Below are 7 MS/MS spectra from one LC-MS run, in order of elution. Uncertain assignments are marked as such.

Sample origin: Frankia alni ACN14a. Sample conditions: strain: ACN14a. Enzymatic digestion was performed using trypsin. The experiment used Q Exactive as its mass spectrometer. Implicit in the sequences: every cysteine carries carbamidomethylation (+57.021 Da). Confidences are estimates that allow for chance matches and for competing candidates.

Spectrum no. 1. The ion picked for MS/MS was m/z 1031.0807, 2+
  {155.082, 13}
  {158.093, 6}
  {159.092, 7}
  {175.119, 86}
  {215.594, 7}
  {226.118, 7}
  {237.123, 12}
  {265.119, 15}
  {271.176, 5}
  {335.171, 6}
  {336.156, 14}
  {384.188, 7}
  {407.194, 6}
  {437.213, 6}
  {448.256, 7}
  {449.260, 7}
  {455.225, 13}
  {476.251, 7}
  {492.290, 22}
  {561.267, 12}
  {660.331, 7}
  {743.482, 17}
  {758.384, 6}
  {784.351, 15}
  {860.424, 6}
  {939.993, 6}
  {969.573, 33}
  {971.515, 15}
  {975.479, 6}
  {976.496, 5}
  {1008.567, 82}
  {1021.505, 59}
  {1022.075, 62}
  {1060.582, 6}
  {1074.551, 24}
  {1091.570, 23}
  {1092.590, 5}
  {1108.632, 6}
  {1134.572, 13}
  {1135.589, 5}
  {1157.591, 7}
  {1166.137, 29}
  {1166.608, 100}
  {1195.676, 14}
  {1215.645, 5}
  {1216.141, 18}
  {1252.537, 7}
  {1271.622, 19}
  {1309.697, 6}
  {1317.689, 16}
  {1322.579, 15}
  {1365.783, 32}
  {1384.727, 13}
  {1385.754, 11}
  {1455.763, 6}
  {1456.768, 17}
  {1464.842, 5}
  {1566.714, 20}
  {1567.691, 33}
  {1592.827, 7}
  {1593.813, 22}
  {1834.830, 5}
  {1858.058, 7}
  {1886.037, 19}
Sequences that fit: {"TYAAATVGLSRPELAISALR picked at isotope +1": 0.90}
Peak identities:
  {155.082, 13} "n/a"
  {158.093, 6} "y1-NH3"
  {159.092, 7} "n/a"
  {175.119, 86} "y1"
  {215.594, 7} "n/a"
  {226.118, 7} "n/a"
  {237.123, 12} "a2"
  {265.119, 15} "b2"
  {271.176, 5} "y2-NH3"
  {335.171, 6} "n/a"
  {336.156, 14} "b3"
  {384.188, 7} "n/a"
  {407.194, 6} "b4"
  {437.213, 6} "n/a"
  {448.256, 7} "n/a"
  {449.260, 7} "n/a"
  {455.225, 13} "n/a"
  {476.251, 7} "n/a"
  {492.290, 22} "n/a"
  {561.267, 12} "b6-H2O"
  {660.331, 7} "b7-H2O"
  {743.482, 17} "y7"
  {758.384, 6} "n/a"
  {784.351, 15} "n/a"
  {860.424, 6} "n/a"
  {939.993, 6} "n/a"
  {969.573, 33} "y9"
  {971.515, 15} "n/a"
  {975.479, 6} "n/a"
  {976.496, 5} "n/a"
  {1008.567, 82} "n/a"
  {1021.505, 59} "n/a"
  {1022.075, 62} "parent-NH3^2+"
  {1060.582, 6} "n/a"
  {1074.551, 24} "b11-NH3"
  {1091.570, 23} "n/a"
  {1092.590, 5} "n/a"
  {1108.632, 6} "n/a"
  {1134.572, 13} "n/a"
  {1135.589, 5} "n/a"
  {1157.591, 7} "n/a"
  {1166.137, 29} "n/a"
  {1166.608, 100} "n/a"
  {1195.676, 14} "y11-NH3"
  {1215.645, 5} "n/a"
  {1216.141, 18} "n/a"
  {1252.537, 7} "n/a"
  {1271.622, 19} "n/a"
  {1309.697, 6} "n/a"
  {1317.689, 16} "b13"
  {1322.579, 15} "n/a"
  {1365.783, 32} "y13-NH3"
  {1384.727, 13} "n/a"
  {1385.754, 11} "n/a"
  {1455.763, 6} "n/a"
  {1456.768, 17} "n/a"
  {1464.842, 5} "y14-NH3"
  {1566.714, 20} "n/a"
  {1567.691, 33} "n/a"
  {1592.827, 7} "n/a"
  {1593.813, 22} "n/a"
  {1834.830, 5} "n/a"
  {1858.058, 7} "a19"
  {1886.037, 19} "b19"

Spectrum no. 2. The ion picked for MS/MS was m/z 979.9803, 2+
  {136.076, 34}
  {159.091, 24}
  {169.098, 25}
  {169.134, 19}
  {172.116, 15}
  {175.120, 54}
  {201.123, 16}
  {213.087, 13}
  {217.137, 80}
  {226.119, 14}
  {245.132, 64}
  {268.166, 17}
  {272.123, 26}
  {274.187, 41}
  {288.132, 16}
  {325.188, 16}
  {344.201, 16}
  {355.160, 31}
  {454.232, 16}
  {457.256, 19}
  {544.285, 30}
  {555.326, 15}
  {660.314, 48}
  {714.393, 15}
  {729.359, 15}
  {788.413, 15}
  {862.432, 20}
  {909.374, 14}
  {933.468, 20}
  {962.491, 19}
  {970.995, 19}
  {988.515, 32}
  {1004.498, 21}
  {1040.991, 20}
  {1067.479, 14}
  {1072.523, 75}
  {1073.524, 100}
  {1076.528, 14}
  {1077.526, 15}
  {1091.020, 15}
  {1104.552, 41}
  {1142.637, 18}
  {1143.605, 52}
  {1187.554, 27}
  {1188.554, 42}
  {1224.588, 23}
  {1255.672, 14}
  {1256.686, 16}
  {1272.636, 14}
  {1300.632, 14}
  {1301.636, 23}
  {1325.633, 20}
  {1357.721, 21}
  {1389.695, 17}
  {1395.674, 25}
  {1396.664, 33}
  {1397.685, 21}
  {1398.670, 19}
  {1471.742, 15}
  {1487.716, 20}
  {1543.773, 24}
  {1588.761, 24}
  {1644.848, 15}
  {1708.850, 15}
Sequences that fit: {"EAAVTWLDPEQVAAACAR picked at isotope +1": 0.60}
Peak identities:
  {136.076, 34} "n/a"
  {159.091, 24} "immonium W"
  {169.098, 25} "n/a"
  {169.134, 19} "n/a"
  {172.116, 15} "n/a"
  {175.120, 54} "y1"
  {201.123, 16} "n/a"
  {213.087, 13} "n/a"
  {217.137, 80} "n/a"
  {226.119, 14} "n/a"
  {245.132, 64} "n/a"
  {268.166, 17} "n/a"
  {272.123, 26} "b3"
  {274.187, 41} "n/a"
  {288.132, 16} "n/a"
  {325.188, 16} "n/a"
  {344.201, 16} "n/a"
  {355.160, 31} "n/a"
  {454.232, 16} "b5-H2O"
  {457.256, 19} "n/a"
  {544.285, 30} "n/a"
  {555.326, 15} "n/a"
  {660.314, 48} "n/a"
  {714.393, 15} "n/a"
  {729.359, 15} "n/a"
  {788.413, 15} "n/a"
  {862.432, 20} "n/a"
  {909.374, 14} "n/a"
  {933.468, 20} "n/a"
  {962.491, 19} "n/a"
  {970.995, 19} "n/a"
  {988.515, 32} "n/a"
  {1004.498, 21} "n/a"
  {1040.991, 20} "n/a"
  {1067.479, 14} "n/a"
  {1072.523, 75} "y10"
  {1073.524, 100} "y10 M+1"
  {1076.528, 14} "n/a"
  {1077.526, 15} "n/a"
  {1091.020, 15} "n/a"
  {1104.552, 41} "n/a"
  {1142.637, 18} "n/a"
  {1143.605, 52} "n/a"
  {1187.554, 27} "y11"
  {1188.554, 42} "y11 M+1"
  {1224.588, 23} "n/a"
  {1255.672, 14} "n/a"
  {1256.686, 16} "n/a"
  {1272.636, 14} "n/a"
  {1300.632, 14} "y12"
  {1301.636, 23} "y12 M+1"
  {1325.633, 20} "n/a"
  {1357.721, 21} "n/a"
  {1389.695, 17} "n/a"
  {1395.674, 25} "n/a"
  {1396.664, 33} "n/a"
  {1397.685, 21} "n/a"
  {1398.670, 19} "n/a"
  {1471.742, 15} "n/a"
  {1487.716, 20} "n/a"
  {1543.773, 24} "n/a"
  {1588.761, 24} "n/a"
  {1644.848, 15} "n/a"
  {1708.850, 15} "n/a"

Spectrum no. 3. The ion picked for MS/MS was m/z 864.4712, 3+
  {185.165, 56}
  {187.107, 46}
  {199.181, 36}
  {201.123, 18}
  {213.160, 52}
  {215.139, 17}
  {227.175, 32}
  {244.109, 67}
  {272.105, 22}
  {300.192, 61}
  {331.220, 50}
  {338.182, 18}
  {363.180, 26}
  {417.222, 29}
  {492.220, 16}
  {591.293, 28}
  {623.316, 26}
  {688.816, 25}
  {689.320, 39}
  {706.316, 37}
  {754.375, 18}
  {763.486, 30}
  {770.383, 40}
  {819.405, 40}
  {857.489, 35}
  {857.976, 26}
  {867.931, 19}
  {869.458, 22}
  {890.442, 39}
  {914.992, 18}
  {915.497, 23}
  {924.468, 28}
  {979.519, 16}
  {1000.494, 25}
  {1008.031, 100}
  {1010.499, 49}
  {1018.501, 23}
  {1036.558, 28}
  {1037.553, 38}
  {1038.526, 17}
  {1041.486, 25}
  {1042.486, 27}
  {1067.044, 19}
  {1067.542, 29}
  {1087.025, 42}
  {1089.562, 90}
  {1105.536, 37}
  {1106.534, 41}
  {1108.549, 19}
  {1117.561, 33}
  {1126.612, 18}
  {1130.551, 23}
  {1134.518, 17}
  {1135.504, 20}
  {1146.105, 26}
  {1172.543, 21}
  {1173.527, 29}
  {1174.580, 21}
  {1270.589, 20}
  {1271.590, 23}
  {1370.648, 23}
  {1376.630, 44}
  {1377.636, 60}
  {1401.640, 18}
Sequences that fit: {"SVLLYGEDNANSLAVLTGLTIDRR picked at isotope +1": 0.90}
Peak identities:
  {185.165, 56} "n/a"
  {187.107, 46} "b2"
  {199.181, 36} "n/a"
  {201.123, 18} "n/a"
  {213.160, 52} "n/a"
  {215.139, 17} "n/a"
  {227.175, 32} "n/a"
  {244.109, 67} "n/a"
  {272.105, 22} "n/a"
  {300.192, 61} "b3"
  {331.220, 50} "y2"
  {338.182, 18} "n/a"
  {363.180, 26} "n/a"
  {417.222, 29} "n/a"
  {492.220, 16} "n/a"
  {591.293, 28} "n/a"
  {623.316, 26} "n/a"
  {688.816, 25} "n/a"
  {689.320, 39} "n/a"
  {706.316, 37} "n/a"
  {754.375, 18} "n/a"
  {763.486, 30} "n/a"
  {770.383, 40} "n/a"
  {819.405, 40} "n/a"
  {857.489, 35} "y16^2+"
  {857.976, 26} "n/a"
  {867.931, 19} "n/a"
  {869.458, 22} "n/a"
  {890.442, 39} "n/a"
  {914.992, 18} "y17^2+"
  {915.497, 23} "y17^2+ M+1"
  {924.468, 28} "n/a"
  {979.519, 16} "y18^2+"
  {1000.494, 25} "n/a"
  {1008.031, 100} "y19^2+"
  {1010.499, 49} "n/a"
  {1018.501, 23} "n/a"
  {1036.558, 28} "n/a"
  {1037.553, 38} "n/a"
  {1038.526, 17} "n/a"
  {1041.486, 25} "n/a"
  {1042.486, 27} "n/a"
  {1067.044, 19} "n/a"
  {1067.542, 29} "n/a"
  {1087.025, 42} "n/a"
  {1089.562, 90} "y20^2+"
  {1105.536, 37} "n/a"
  {1106.534, 41} "n/a"
  {1108.549, 19} "n/a"
  {1117.561, 33} "n/a"
  {1126.612, 18} "n/a"
  {1130.551, 23} "n/a"
  {1134.518, 17} "n/a"
  {1135.504, 20} "n/a"
  {1146.105, 26} "y21^2+"
  {1172.543, 21} "n/a"
  {1173.527, 29} "n/a"
  {1174.580, 21} "n/a"
  {1270.589, 20} "n/a"
  {1271.590, 23} "n/a"
  {1370.648, 23} "n/a"
  {1376.630, 44} "n/a"
  {1377.636, 60} "n/a"
  {1401.640, 18} "n/a"

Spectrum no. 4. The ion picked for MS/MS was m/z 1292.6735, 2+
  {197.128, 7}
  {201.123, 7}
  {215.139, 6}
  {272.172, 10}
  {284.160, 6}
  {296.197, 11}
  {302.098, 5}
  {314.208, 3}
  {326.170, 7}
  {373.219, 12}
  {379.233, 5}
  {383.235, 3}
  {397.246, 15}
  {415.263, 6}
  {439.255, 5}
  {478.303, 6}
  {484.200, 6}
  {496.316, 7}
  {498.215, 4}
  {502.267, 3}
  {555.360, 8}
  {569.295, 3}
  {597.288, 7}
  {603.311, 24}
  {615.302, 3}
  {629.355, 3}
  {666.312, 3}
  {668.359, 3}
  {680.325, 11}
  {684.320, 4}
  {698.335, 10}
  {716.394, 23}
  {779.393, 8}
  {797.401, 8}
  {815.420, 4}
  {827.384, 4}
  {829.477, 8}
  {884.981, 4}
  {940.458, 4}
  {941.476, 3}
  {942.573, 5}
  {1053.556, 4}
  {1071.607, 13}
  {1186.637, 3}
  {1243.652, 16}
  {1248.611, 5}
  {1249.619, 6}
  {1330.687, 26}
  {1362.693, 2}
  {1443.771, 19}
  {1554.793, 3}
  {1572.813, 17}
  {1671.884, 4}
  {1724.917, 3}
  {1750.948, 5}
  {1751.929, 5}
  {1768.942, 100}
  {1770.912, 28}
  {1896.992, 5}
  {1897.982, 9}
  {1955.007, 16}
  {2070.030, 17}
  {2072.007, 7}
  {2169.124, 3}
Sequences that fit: {"LTVTVDGEPVELSGDELIITETPR picked at isotope +1": 0.99}
Peak identities:
  {197.128, 7} "b2-H2O"
  {201.123, 7} "internal TV"
  {215.139, 6} "b2"
  {272.172, 10} "y2"
  {284.160, 6} "n/a"
  {296.197, 11} "b3-H2O"
  {302.098, 5} "internal DGE"
  {314.208, 3} "b3"
  {326.170, 7} "internal EPV"
  {373.219, 12} "y3"
  {379.233, 5} "n/a"
  {383.235, 3} "n/a"
  {397.246, 15} "b4-H2O"
  {415.263, 6} "b4"
  {439.255, 5} "internal PVEL"
  {478.303, 6} "n/a"
  {484.200, 6} "n/a"
  {496.316, 7} "b5-H2O"
  {498.215, 4} "n/a"
  {502.267, 3} "y4"
  {555.360, 8} "n/a"
  {569.295, 3} "n/a"
  {597.288, 7} "n/a"
  {603.311, 24} "y5"
  {615.302, 3} "n/a"
  {629.355, 3} "b6"
  {666.312, 3} "n/a"
  {668.359, 3} "b7-H2O"
  {680.325, 11} "n/a"
  {684.320, 4} "n/a"
  {698.335, 10} "n/a"
  {716.394, 23} "y6"
  {779.393, 8} "n/a"
  {797.401, 8} "b8-H2O"
  {815.420, 4} "b8"
  {827.384, 4} "n/a"
  {829.477, 8} "y7"
  {884.981, 4} "y16^2+"
  {940.458, 4} "n/a"
  {941.476, 3} "n/a"
  {942.573, 5} "y8"
  {1053.556, 4} "n/a"
  {1071.607, 13} "y9"
  {1186.637, 3} "y10"
  {1243.652, 16} "y11"
  {1248.611, 5} "n/a"
  {1249.619, 6} "n/a"
  {1330.687, 26} "y12"
  {1362.693, 2} "n/a"
  {1443.771, 19} "y13"
  {1554.793, 3} "y14-H2O"
  {1572.813, 17} "y14"
  {1671.884, 4} "y15"
  {1724.917, 3} "n/a"
  {1750.948, 5} "y16-H2O"
  {1751.929, 5} "y16-NH3"
  {1768.942, 100} "y16"
  {1770.912, 28} "n/a"
  {1896.992, 5} "n/a"
  {1897.982, 9} "y17"
  {1955.007, 16} "y18"
  {2070.030, 17} "y19"
  {2072.007, 7} "n/a"
  {2169.124, 3} "y20"

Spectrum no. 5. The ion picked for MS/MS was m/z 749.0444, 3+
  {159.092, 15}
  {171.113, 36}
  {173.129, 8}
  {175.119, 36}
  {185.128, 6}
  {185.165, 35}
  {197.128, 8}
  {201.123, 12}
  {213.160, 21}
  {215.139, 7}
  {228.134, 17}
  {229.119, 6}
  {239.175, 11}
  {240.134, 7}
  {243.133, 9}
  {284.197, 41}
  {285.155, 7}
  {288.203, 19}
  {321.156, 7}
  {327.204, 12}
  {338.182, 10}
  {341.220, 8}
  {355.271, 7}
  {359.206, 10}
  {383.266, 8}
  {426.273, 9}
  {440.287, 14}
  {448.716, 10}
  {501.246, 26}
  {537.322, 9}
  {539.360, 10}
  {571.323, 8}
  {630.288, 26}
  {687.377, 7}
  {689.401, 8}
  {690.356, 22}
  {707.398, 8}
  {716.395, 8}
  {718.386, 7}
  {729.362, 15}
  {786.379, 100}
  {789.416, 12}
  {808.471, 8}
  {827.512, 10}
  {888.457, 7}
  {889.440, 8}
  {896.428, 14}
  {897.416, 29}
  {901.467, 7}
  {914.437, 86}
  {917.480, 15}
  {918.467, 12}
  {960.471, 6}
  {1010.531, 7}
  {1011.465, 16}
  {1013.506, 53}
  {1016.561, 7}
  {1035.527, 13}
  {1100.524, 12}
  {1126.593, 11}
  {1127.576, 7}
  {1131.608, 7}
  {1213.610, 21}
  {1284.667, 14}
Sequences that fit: {"AVADADVN[Deamidated]LDMIVQVGSVAGSGR": 0.50, "AVADADVNLDMIVQVGSVAGSGR picked at isotope +1": 0.10}
The extra dalton could be deamidation or an isotope peak.
Peak identities (best match):
  {159.092, 15} "n/a"
  {171.113, 36} "b2"
  {173.129, 8} "n/a"
  {175.119, 36} "y1"
  {185.128, 6} "n/a"
  {185.165, 35} "n/a"
  {197.128, 8} "n/a"
  {201.123, 12} "n/a"
  {213.160, 21} "n/a"
  {215.139, 7} "n/a"
  {228.134, 17} "n/a"
  {229.119, 6} "n/a"
  {239.175, 11} "n/a"
  {240.134, 7} "n/a"
  {243.133, 9} "n/a"
  {284.197, 41} "n/a"
  {285.155, 7} "n/a"
  {288.203, 19} "n/a"
  {321.156, 7} "n/a"
  {327.204, 12} "n/a"
  {338.182, 10} "n/a"
  {341.220, 8} "n/a"
  {355.271, 7} "n/a"
  {359.206, 10} "n/a"
  {383.266, 8} "n/a"
  {426.273, 9} "n/a"
  {440.287, 14} "n/a"
  {448.716, 10} "n/a"
  {501.246, 26} "n/a"
  {537.322, 9} "n/a"
  {539.360, 10} "n/a"
  {571.323, 8} "n/a"
  {630.288, 26} "n/a"
  {687.377, 7} "n/a"
  {689.401, 8} "n/a"
  {690.356, 22} "y8"
  {707.398, 8} "n/a"
  {716.395, 8} "n/a"
  {718.386, 7} "n/a"
  {729.362, 15} "n/a"
  {786.379, 100} "n/a"
  {789.416, 12} "y9"
  {808.471, 8} "n/a"
  {827.512, 10} "n/a"
  {888.457, 7} "n/a"
  {889.440, 8} "n/a"
  {896.428, 14} "n/a"
  {897.416, 29} "n/a"
  {901.467, 7} "n/a"
  {914.437, 86} "n/a"
  {917.480, 15} "y10"
  {918.467, 12} "n/a"
  {960.471, 6} "n/a"
  {1010.531, 7} "n/a"
  {1011.465, 16} "n/a"
  {1013.506, 53} "n/a"
  {1016.561, 7} "y11"
  {1035.527, 13} "n/a"
  {1100.524, 12} "n/a"
  {1126.593, 11} "n/a"
  {1127.576, 7} "n/a"
  {1131.608, 7} "n/a"
  {1213.610, 21} "n/a"
  {1284.667, 14} "n/a"

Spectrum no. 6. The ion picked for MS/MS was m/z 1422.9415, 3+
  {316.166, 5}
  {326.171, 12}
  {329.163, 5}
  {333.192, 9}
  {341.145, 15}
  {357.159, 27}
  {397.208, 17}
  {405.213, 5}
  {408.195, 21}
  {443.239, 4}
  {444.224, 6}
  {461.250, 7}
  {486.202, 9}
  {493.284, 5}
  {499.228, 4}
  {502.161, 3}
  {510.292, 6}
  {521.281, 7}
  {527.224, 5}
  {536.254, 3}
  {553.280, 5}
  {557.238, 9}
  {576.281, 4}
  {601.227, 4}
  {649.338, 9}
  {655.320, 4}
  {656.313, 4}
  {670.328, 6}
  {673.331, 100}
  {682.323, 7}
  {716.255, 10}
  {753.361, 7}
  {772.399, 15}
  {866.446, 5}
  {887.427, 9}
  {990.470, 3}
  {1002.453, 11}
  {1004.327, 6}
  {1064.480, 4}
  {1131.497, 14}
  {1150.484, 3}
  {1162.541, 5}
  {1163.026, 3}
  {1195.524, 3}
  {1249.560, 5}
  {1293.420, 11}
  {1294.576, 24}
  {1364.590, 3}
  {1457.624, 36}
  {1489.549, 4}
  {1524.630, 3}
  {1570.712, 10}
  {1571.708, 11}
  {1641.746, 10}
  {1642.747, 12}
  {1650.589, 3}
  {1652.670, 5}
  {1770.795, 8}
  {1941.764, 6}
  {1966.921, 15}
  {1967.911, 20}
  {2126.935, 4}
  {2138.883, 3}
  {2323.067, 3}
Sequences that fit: {"MLYIQPDECVDCGACEPVCPVEAIYYEDDVPDQWK picked at isotope +3": 0.99}
Peak identities:
  {316.166, 5} "y2-NH3"
  {326.171, 12} "internal EPV"
  {329.163, 5} "n/a"
  {333.192, 9} "y2"
  {341.145, 15} "internal QPD"
  {357.159, 27} "internal PVC"
  {397.208, 17} "internal PVEA"
  {405.213, 5} "internal YIQ"
  {408.195, 21} "b3"
  {443.239, 4} "y3-H2O"
  {444.224, 6} "y7^2+"
  {461.250, 7} "y3"
  {486.202, 9} "internal CEPV"
  {493.284, 5} "a4"
  {499.228, 4} "n/a"
  {502.161, 3} "internal PDEC"
  {510.292, 6} "internal PVEAI"
  {521.281, 7} "b4"
  {527.224, 5} "internal PDQW"
  {536.254, 3} "n/a"
  {553.280, 5} "internal PVCPV"
  {557.238, 9} "y9-H2O^2+"
  {576.281, 4} "y4"
  {601.227, 4} "internal PDECV"
  {649.338, 9} "b5"
  {655.320, 4} "y5-H2O"
  {656.313, 4} "y5-NH3"
  {670.328, 6} "n/a"
  {673.331, 100} "y5"
  {682.323, 7} "internal PVCPVE"
  {716.255, 10} "internal PDECVD"
  {753.361, 7} "n/a"
  {772.399, 15} "y6"
  {866.446, 5} "n/a"
  {887.427, 9} "y7"
  {990.470, 3} "b8"
  {1002.453, 11} "y8"
  {1004.327, 6} "n/a"
  {1064.480, 4} "n/a"
  {1131.497, 14} "y9"
  {1150.484, 3} "b9"
  {1162.541, 5} "n/a"
  {1163.026, 3} "n/a"
  {1195.524, 3} "n/a"
  {1249.560, 5} "b10"
  {1293.420, 11} "n/a"
  {1294.576, 24} "y10"
  {1364.590, 3} "b11"
  {1457.624, 36} "y11"
  {1489.549, 4} "n/a"
  {1524.630, 3} "b12"
  {1570.712, 10} "y12"
  {1571.708, 11} "y12 M+1"
  {1641.746, 10} "y13"
  {1642.747, 12} "y13 M+1"
  {1650.589, 3} "n/a"
  {1652.670, 5} "b14"
  {1770.795, 8} "y14"
  {1941.764, 6} "b16"
  {1966.921, 15} "y16"
  {1967.911, 20} "y16 M+1"
  {2126.935, 4} "y17"
  {2138.883, 3} "n/a"
  {2323.067, 3} "y19"

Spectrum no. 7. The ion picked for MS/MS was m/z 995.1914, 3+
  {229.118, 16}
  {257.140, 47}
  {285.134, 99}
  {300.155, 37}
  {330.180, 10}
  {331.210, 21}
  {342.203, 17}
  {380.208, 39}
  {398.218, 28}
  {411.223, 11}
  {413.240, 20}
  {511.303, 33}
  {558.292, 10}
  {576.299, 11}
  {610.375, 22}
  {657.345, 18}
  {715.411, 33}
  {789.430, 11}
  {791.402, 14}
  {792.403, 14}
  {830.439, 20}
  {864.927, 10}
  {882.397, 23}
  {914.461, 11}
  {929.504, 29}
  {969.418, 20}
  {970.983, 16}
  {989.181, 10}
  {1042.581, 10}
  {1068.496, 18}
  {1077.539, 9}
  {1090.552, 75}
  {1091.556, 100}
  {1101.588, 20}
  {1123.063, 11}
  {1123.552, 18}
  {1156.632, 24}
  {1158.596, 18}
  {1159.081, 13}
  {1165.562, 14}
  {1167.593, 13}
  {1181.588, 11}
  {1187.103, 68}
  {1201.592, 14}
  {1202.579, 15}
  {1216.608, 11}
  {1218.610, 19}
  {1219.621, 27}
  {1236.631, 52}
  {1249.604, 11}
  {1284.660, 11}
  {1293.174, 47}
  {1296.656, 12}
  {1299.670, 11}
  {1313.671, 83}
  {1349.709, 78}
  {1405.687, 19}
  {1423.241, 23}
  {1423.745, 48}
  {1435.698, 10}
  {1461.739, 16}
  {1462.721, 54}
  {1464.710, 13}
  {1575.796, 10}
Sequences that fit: {"HFLLVGAGCRPTWTMVNIVDEAVAAVR picked at isotope +1": 0.90}
Peak identities:
  {229.118, 16} "n/a"
  {257.140, 47} "a2"
  {285.134, 99} "b2"
  {300.155, 37} "internal EAV"
  {330.180, 10} "n/a"
  {331.210, 21} "n/a"
  {342.203, 17} "n/a"
  {380.208, 39} "b3-H2O"
  {398.218, 28} "b3"
  {411.223, 11} "n/a"
  {413.240, 20} "n/a"
  {511.303, 33} "b4"
  {558.292, 10} "n/a"
  {576.299, 11} "n/a"
  {610.375, 22} "b5"
  {657.345, 18} "n/a"
  {715.411, 33} "y7"
  {789.430, 11} "n/a"
  {791.402, 14} "n/a"
  {792.403, 14} "n/a"
  {830.439, 20} "y8"
  {864.927, 10} "n/a"
  {882.397, 23} "n/a"
  {914.461, 11} "n/a"
  {929.504, 29} "y9"
  {969.418, 20} "n/a"
  {970.983, 16} "b17^2+"
  {989.181, 10} "parent-NH3^3+"
  {1042.581, 10} "y10"
  {1068.496, 18} "n/a"
  {1077.539, 9} "n/a"
  {1090.552, 75} "n/a"
  {1091.556, 100} "n/a"
  {1101.588, 20} "n/a"
  {1123.063, 11} "y20^2+"
  {1123.552, 18} "n/a"
  {1156.632, 24} "y11"
  {1158.596, 18} "y21^2+"
  {1159.081, 13} "n/a"
  {1165.562, 14} "n/a"
  {1167.593, 13} "n/a"
  {1181.588, 11} "n/a"
  {1187.103, 68} "y22^2+"
  {1201.592, 14} "n/a"
  {1202.579, 15} "n/a"
  {1216.608, 11} "n/a"
  {1218.610, 19} "n/a"
  {1219.621, 27} "n/a"
  {1236.631, 52} "y23^2+"
  {1249.604, 11} "n/a"
  {1284.660, 11} "y24-NH3^2+"
  {1293.174, 47} "y24^2+"
  {1296.656, 12} "n/a"
  {1299.670, 11} "n/a"
  {1313.671, 83} "n/a"
  {1349.709, 78} "y25^2+"
  {1405.687, 19} "n/a"
  {1423.241, 23} "y26^2+"
  {1423.745, 48} "y26^2+ M+1"
  {1435.698, 10} "n/a"
  {1461.739, 16} "n/a"
  {1462.721, 54} "n/a"
  {1464.710, 13} "n/a"
  {1575.796, 10} "n/a"